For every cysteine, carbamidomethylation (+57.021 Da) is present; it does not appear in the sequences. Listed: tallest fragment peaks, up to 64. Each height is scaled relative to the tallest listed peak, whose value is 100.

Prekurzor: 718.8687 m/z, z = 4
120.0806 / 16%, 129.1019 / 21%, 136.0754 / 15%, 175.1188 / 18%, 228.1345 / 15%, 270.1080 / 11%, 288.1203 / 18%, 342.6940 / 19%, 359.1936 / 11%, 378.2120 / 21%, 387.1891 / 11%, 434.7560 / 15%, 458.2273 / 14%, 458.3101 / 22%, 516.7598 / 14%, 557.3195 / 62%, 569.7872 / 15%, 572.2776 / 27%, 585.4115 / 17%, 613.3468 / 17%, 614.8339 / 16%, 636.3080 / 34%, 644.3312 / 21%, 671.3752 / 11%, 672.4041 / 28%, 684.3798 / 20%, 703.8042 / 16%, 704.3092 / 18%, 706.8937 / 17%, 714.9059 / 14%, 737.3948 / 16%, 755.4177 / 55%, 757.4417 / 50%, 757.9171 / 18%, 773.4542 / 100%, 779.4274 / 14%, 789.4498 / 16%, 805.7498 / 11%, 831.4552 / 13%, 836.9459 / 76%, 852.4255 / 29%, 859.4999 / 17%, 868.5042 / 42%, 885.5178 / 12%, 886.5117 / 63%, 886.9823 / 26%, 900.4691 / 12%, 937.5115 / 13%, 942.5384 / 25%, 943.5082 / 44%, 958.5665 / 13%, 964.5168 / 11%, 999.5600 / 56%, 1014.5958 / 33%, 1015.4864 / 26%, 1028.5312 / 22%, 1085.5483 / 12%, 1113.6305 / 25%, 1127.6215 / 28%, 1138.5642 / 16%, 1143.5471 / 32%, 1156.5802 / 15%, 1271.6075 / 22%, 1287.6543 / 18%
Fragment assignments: [(120.0806, "immonium F"), (175.1188, "y1"), (228.1345, "int(AGV)"), (270.1080, "b3-H2O"), (288.1203, "b3"), (359.1936, "a4"), (387.1891, "b4"), (458.2273, "b5"), (458.3101, "y4"), (557.3195, "y11^2"), (614.8339, "y12^2"), (671.3752, "y13^2"), (706.8937, "y14^2"), (789.4498, "y7"), (805.7498, "y24^3"), (999.5600, "y10-NH3"), (1113.6305, "y11")]
ID: ATDVAPTDAGGQQFTAIDPAGVGHHIGIR (0.90)
Formula: C124H194N38O41
Monoisotopic mass: 2871.4264 Da
Precursor error: +6.7 ppm
Intensity explained: 23%
Backbone bonds with an ion: 10 of 28
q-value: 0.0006
Taxon: Mycobacterium tuberculosis
Precursor neutral mass: 2871.446 Da
Order not fixed by the main ion series: A1-D3, P6-T15, P19-V22, G23-H25, I26-I28

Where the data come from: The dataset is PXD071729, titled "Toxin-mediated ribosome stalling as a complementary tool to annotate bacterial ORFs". The specimen is from Mycobacterium tuberculosis H37Rv. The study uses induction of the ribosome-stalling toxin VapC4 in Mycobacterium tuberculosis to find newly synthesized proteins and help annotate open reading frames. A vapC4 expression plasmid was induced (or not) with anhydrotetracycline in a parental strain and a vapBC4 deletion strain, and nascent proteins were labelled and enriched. The sample was digested using trypsin. The peptides were measured on Orbitrap Eclipse.